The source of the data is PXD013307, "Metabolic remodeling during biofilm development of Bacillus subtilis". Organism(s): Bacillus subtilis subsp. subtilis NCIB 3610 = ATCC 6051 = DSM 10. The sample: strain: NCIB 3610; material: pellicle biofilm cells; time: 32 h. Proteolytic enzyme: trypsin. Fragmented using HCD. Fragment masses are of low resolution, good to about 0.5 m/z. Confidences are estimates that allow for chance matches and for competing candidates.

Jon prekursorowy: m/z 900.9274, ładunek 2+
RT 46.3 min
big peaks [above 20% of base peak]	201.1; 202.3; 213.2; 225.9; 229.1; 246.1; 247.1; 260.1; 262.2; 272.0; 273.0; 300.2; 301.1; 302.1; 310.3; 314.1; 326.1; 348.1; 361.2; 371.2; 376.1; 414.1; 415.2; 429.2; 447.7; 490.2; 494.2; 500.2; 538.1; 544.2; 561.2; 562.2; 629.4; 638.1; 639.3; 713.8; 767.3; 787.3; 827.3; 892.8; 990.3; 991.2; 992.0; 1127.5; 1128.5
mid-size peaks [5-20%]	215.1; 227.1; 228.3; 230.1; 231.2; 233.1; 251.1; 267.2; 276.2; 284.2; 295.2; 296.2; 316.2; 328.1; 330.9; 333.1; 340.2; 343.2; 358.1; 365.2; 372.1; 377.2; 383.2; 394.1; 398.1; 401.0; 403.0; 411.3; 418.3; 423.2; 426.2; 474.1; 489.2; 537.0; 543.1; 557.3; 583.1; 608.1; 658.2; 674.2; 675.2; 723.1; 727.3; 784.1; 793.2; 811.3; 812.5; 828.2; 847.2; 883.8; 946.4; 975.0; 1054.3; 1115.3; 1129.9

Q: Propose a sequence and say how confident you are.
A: DIFNALHYTSYDDVK
Certainty: confident, 99%

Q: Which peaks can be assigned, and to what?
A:
- a2, 201.1
- b2, 229.1
- y2, 246.1
- y3-H2O, 343.2
- a3, 348.1
- b3-H2O, 358.1
- y3, 361.2
- b3, 376.1
- b4, 490.2
- b5-NH3, 544.2
- b5, 561.2
- y5, 639.3
- b6, 674.2
- b7, 811.3
- y7, 827.3
- y7+i, 828.2
- y8, 990.3
- y9, 1127.5

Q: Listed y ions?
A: y2, y3, y5, y7, y8 and y9.

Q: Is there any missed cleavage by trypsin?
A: Missed cleavages: none.